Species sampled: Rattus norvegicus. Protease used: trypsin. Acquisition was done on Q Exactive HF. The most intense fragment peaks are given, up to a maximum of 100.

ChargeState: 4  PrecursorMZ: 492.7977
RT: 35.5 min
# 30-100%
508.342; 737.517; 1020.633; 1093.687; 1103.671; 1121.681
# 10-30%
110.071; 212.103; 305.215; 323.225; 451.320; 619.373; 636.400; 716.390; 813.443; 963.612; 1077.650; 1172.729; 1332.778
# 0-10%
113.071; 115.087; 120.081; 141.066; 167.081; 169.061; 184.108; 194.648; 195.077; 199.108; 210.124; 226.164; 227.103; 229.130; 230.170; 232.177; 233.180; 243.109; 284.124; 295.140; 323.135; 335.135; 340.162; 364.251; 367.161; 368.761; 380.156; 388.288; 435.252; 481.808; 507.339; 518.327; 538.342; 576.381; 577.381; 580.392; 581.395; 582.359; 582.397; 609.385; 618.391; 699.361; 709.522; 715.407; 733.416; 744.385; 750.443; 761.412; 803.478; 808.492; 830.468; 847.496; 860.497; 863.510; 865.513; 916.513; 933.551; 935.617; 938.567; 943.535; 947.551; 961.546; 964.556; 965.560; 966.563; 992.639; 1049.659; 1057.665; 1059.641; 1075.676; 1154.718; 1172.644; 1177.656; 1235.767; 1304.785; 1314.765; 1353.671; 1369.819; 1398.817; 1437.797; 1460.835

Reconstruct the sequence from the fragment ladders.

With a charge of 4+, the precursor at m/z 492.7977 amounts to 1967.162 Da as a neutral molecule.

The y series goes from the C-terminus, and its starting value is water plus a proton (19.018):
y1 451.320: +432.302 = K(+304.21)
y2 508.342: +57.022 = G
y3 636.400: +128.058 = Q
y4 750.443: +114.043 = N
y5 847.496: +97.053 = P
The last y ion falls 1120.67 short of MH+, which corresponds to an unassigned stretch

b ladder, starting at 1.007 for a proton, read from the N-terminus:
b1 737.517: +736.510 = K(+304.21) with the terminal +304.21
b3 963.612: +226.095 = a gap consistent with E + P
b4 1020.633: +57.021 = G
b5 1121.681: +101.048 = T
b7 1332.778: +211.097 = a gap consistent with N + P
b8 1460.835: +128.057 = Q
Subtract the last b ion from the whole peptide (MH+, less water): 489.32 = a gap consistent with G + K(+304.21)

The steps fix (tmtpro)-K(tmtpro)[gap 226.095]GTPNQGK(tmtpro), where a mass stands for residues that they leave open.

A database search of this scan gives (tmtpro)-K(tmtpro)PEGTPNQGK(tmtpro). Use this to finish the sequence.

226.095 = PE (calculated 226.095)
Whole peptide: calculated 1967.162 Da, measured 1967.162.

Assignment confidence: 0.99
Peaks accounted for: internal PN-CO 184.108, internal TP 199.108, internal PN 212.103, y1++ 226.164, internal PE 227.103, internal NQ 243.109, internal PEG 284.124, intact tag 305.215, internal PNQ 340.162, y1+ 451.320, y2+ 508.342, y3-H2O+ 618.391, y3-NH3+ 619.373, y3+ 636.400, a1+ 709.522, y4-NH3+ 733.416, b1+ 737.517, y4+ 750.443, y5-NH3+ 830.468, y5+ 847.496, a3+ 935.617, b3+ 963.612, a4+ 992.639, b4+ 1020.633, a5+ 1093.687, b5-H2O+ 1103.671, b5+ 1121.681, a7+ 1304.785, b7-H2O+ 1314.765, b7+ 1332.778, b8+ 1460.835